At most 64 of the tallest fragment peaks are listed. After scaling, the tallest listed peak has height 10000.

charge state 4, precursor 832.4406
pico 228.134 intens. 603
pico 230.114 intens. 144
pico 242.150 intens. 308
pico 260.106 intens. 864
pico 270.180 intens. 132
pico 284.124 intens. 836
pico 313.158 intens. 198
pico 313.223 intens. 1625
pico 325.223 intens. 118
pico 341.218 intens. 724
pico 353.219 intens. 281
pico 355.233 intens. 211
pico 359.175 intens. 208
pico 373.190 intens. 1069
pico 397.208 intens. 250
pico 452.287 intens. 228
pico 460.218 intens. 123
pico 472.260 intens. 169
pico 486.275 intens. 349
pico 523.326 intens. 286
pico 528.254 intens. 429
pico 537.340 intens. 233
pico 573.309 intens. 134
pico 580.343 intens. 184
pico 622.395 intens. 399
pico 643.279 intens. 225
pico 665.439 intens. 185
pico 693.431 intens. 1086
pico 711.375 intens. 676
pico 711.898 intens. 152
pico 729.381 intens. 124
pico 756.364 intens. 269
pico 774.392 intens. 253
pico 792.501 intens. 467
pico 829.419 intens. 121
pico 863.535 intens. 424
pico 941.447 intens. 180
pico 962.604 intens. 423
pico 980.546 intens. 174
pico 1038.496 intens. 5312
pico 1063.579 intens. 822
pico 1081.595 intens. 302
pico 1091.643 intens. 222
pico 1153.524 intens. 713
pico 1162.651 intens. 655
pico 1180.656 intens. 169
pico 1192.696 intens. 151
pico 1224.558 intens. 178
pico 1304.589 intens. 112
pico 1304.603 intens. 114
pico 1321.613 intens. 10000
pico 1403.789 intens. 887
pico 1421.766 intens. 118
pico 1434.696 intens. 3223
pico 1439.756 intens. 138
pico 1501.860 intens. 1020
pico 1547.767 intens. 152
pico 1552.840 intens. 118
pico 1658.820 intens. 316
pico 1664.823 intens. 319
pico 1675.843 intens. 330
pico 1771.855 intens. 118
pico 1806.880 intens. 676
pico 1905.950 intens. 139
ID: LGGIPVGVVAVETQTVMQIIPADPGQLDSHER
Probability: 99%
Alternative assignments: -
Calculated monoisotopic mass: 3325.7340 Da
Precursor mass error: -0.2 ppm
Explained intensity: 85%
Cleavages seen: 22 of 31
Observed mass: 3325.733 Da
Annotated peaks:
| m/z | ion |
|---|---|
| 228.134 | b3 |
| 230.114 | int(TQ) |
| 242.150 | int(QI) |
| 260.106 | int(MQ) |
| 270.180 | int(VVA) |
| 284.124 | int(PAD) |
| 313.223 | a4 |
| 341.218 | b4 |
| 353.219 | int(PVGV) |
| 355.233 | int(QII) |
| 359.175 | int(VMQ) |
| 373.190 | int(MQI) |
| 397.208 | int(IPAD) |
| 452.287 | int(QIIP) |
| 472.260 | int(VMQI) |
| 486.275 | int(MQII) |
| 523.326 | int(PVGVVA) |
| 528.254 | y4 |
| 537.340 | b6 |
| 643.279 | y5 |
| 665.439 | a8 |
| 693.431 | b8 |
| 756.364 | y6 |
| 774.392 | y14^2 |
| 792.501 | b9 |
| 829.419 | y15-H2O^2 |
| 863.535 | b10 |
| 941.447 | y8 |
| 962.604 | b11 |
| 1038.496 | y9 |
| 1091.643 | b12 |
| 1153.524 | y10 |
| 1192.696 | b13 |
| 1224.558 | y11 |
| 1304.589 | y12-NH3 |
| 1321.613 | y12 |
| 1403.789 | b15-H2O |
| 1434.696 | y13 |
| 1658.820 | y15-NH3 |
| 1675.843 | y15 |
| 1806.880 | y16 |
| 1905.950 | y17 |

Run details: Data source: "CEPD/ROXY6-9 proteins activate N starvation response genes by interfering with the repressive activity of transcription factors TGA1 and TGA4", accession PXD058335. The sample material stems from Arabidopsis thaliana. Roots labeled with 150 µM biotin for 1 h; streptavidin bead enrichment of biotinylated proteins, SDS-PAGE in-gel trypsin digest, C18 StageTip cleanup; nanoLC-MS/MS on Q Exactive HF, DDA top10 HCD. Sample details: strain: Col-0; material: root; treatment: biotin 150 µM, 1 h; extract: streptavidin pull-down of biotinylated proteins. The proteins had been digested by trypsin. Measured on Q Exactive HF. The software merged each recognised isotope cluster into one peak at charge 1.